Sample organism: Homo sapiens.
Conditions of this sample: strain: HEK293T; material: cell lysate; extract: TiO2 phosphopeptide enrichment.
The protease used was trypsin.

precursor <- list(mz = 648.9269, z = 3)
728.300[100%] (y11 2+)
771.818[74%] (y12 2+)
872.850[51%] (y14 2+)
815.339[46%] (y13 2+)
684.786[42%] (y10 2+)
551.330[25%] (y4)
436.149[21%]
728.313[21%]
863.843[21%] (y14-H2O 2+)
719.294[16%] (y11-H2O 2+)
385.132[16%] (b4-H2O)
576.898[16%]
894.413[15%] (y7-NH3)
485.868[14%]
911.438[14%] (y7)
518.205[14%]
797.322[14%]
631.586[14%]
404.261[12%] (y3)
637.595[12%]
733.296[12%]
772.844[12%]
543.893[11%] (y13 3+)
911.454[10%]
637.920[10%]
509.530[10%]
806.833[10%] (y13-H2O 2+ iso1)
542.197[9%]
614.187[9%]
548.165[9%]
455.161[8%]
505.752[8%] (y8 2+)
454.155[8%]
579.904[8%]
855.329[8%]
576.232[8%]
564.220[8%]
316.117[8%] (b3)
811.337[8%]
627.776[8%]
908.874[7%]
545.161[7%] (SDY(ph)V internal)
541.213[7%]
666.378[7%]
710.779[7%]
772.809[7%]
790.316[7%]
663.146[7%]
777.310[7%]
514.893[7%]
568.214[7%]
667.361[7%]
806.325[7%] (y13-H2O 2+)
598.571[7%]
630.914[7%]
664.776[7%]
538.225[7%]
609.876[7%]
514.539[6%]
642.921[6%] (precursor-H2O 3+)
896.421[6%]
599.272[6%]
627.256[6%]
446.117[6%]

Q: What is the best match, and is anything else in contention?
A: EADSSSDY(ph)VNMDFTKR (99%)